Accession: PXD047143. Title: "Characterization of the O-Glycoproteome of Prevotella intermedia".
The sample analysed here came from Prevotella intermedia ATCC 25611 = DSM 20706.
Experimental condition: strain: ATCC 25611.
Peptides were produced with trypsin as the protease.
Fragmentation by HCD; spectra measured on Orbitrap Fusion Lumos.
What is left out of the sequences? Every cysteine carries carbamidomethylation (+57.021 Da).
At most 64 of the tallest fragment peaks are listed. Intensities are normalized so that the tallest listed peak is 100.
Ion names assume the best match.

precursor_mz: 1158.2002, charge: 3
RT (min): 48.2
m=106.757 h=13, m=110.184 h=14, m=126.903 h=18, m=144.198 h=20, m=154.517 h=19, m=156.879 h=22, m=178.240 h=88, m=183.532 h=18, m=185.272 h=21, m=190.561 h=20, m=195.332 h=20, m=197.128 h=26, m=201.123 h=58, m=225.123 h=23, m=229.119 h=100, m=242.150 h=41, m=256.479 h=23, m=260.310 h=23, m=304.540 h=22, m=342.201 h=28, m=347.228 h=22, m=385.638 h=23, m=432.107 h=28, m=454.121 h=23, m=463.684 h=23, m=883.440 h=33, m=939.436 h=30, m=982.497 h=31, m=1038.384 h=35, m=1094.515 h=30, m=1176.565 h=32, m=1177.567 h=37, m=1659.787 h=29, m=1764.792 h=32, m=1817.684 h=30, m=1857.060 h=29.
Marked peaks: 347.228 y(3) +SIK; 883.440 y(7); 982.497 y(8) +V; 1176.565 y(10) +GH; 1764.792 y(15); 939.436 y(16)^2+ +I; 229.119 b(2) +VE; 342.201 b(3) +I; 1094.515 y(19)-NH3^2+; 201.123 a(2); 1177.567 y(10) 13C
Putative peptide: VEIQSDNGDYFEVVIDSEEQGHVYNVCSIK (good, 90%)
Chemical formula: C150H226N38O55S; Monoisotopic mass: 3471.5776 Da; Matched intensity: 40%; Bond coverage: 8 of 29; Protein: TerD domain-containing protein (CUB97_09265, A0A2M8MAZ9); Precursor neutral mass: 3471.579 Da